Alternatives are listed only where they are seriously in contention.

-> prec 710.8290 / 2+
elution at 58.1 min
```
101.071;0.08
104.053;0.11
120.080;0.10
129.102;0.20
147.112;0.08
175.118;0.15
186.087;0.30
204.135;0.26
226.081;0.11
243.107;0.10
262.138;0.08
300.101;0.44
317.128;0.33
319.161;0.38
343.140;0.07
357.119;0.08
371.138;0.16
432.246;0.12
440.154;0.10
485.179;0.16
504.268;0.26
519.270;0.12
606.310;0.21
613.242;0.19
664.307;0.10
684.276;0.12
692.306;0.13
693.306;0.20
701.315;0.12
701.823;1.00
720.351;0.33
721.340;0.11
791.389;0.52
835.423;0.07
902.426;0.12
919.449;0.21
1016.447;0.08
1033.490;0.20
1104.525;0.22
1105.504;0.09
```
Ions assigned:
101.071	a1
104.053	immonium M
129.102	y1-H2O
147.112	y1
186.087	b2
243.107	internal-NQ
300.101	b3-NH3
317.128	b3
319.161	y2
371.138	b4-NH3
432.246	y3
485.179	b5-NH3
606.310	y5
613.242	b6-NH3
684.276	b7-NH3
701.823	prec-H2O 2+
720.351	y6
791.389	y7
902.426	y8-NH3
919.449	y8
1033.490	y9
1104.525	y10
First choice: QGMANQANSSID[+57.0215]K
Posterior probability: 70%
Lower-ranked matches: something else, probability 30%
Observed mass: 1419.643 Da

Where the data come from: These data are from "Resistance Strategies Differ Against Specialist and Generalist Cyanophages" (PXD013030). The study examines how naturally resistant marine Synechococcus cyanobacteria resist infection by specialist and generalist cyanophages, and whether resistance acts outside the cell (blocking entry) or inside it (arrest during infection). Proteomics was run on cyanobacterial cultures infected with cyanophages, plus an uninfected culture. Sample conditions: organism: Synechococcus; treatment: cyanophage infection. The proteins had been digested by trypsin. Instrument: Q Exactive (fragmentation by HCD).